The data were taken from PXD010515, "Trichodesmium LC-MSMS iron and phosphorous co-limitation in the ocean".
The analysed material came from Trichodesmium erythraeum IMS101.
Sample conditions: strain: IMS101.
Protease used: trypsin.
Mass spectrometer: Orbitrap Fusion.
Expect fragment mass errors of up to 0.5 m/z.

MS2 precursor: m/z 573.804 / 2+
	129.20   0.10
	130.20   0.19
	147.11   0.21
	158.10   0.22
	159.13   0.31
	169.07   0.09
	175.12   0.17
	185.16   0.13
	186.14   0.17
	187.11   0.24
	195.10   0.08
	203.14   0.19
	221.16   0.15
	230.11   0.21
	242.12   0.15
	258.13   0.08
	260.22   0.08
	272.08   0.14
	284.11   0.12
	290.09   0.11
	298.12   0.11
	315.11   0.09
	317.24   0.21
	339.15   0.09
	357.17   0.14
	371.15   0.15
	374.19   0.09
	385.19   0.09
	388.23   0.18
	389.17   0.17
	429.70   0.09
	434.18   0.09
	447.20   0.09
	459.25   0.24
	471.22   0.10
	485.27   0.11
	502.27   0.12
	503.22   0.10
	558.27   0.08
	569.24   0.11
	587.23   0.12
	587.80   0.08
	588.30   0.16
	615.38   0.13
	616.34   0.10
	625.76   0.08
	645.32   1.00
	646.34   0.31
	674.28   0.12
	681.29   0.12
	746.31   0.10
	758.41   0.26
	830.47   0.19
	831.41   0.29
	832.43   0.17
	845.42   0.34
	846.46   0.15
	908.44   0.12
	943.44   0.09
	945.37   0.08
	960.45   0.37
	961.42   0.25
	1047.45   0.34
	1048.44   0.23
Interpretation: VSDSIGEAAGLK
How sure: firm, 99%
Chemical formula: C48H83N13O19; Explained intensity: 55%; Species: Trichodesmium erythraeum; Observed mass: 1145.593 Da
Annotation:
mz,ion
147.11,y1
159.13,a2
169.07,b2-H2O
187.11,b2
242.12,y2-H2O
260.22,y2
284.11,b3-H2O
317.24,y3
371.15,b4-H2O
388.23,y4
389.17,b4
459.25,y5
502.27,b5
588.30,y6
645.32,y7
646.34,y7 iso1
758.41,y8
830.47,b9
845.42,y9
846.46,y9 iso1
943.44,y10-NH3
960.45,y10
961.42,y10 iso1
1047.45,y11
1048.44,y11 iso1